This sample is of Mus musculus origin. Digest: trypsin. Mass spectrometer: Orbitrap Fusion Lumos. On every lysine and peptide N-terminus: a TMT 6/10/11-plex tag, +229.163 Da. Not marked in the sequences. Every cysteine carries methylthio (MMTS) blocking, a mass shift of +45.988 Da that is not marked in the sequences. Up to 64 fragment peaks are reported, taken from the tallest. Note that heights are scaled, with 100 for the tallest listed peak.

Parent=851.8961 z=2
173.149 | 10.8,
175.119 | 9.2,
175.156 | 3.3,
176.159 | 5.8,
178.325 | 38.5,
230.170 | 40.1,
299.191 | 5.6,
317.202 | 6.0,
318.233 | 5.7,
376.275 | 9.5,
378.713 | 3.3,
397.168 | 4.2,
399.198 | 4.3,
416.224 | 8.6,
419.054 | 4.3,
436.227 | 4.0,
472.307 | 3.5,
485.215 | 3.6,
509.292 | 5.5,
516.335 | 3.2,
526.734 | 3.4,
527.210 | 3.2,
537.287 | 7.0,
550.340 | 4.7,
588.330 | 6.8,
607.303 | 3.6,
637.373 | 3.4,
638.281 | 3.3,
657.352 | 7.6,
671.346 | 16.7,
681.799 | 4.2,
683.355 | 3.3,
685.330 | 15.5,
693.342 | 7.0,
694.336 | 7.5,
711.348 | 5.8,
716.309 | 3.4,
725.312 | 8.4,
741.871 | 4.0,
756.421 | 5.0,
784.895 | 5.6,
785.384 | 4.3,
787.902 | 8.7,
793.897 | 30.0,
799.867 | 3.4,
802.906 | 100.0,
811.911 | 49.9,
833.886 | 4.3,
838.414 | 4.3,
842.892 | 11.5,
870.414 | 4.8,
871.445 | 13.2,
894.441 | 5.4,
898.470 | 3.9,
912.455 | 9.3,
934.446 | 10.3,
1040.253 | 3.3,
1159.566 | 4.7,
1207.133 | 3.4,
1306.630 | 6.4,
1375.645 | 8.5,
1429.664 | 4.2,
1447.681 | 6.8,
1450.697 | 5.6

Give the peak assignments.
y1 376.275
y3 550.340
y4 637.373
y7 898.470
y10 1159.566
y11 1306.630
b1 397.168
prec-H3PO4^2 802.906
prec-H2O^2 842.892
intact tag 230.170

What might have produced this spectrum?
S[+79.9663]FSSSSSSSSSK (prob. 0.90)

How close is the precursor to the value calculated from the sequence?
Computed m/z 851.9005, giving -5.1 ppm error.

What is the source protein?
Smoothelin (Smtn, Q921U8), residues 711 to 722.

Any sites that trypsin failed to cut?
Zero missed sites.